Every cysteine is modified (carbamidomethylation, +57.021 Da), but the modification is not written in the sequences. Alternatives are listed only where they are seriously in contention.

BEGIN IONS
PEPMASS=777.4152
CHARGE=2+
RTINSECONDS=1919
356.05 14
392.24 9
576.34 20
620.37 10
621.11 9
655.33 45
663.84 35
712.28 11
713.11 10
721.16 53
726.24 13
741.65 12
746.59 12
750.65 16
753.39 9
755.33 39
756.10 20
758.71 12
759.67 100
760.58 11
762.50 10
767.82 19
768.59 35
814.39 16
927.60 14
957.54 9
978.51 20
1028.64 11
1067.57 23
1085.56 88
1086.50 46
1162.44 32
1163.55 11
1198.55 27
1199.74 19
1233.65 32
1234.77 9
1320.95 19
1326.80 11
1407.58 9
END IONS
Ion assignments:
mz,ion
392.24,y4
576.34,y6
814.39,y8
927.60,y9
1028.64,y10
1085.56,y11
1198.55,y12
1326.80,y13
663.84,y13++
721.16,y14++
356.05,b3
978.51,b9
1162.44,b11
1233.65,b12
1407.58,b14
1067.57,y11-H2O
768.59,parent-H2O++
1086.50,y11 isotope
1163.55,b11 isotope
1199.74,y12 isotope
1234.77,b12 isotope
Proposed sequence: INQIGTISEAIASSK with a sodium ion in place of a proton (+21.982 Da) (unlocalised)
Certainty: probable
Competing matches: none close
Source protein: phosphopyruvate hydratase (Tb10.70.4740, Q38BV6)
Organism: Trypanosoma brucei
Neutral mass: 1552.816 Da

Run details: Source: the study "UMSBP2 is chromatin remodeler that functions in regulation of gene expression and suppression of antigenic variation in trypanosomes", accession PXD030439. The sample was taken from Trypanosoma brucei. The sample: material: cell lysate; treatment: affinity pull-down with TbUMSBP2 bait; extract: high-salt eluate, SDS-PAGE gel band, tryptic digest. The proteins were cleaved with trypsin. MS/MS on LTQ Orbitrap, fragmentation by CID. Fragment m/z values are accurate only to about 0.5.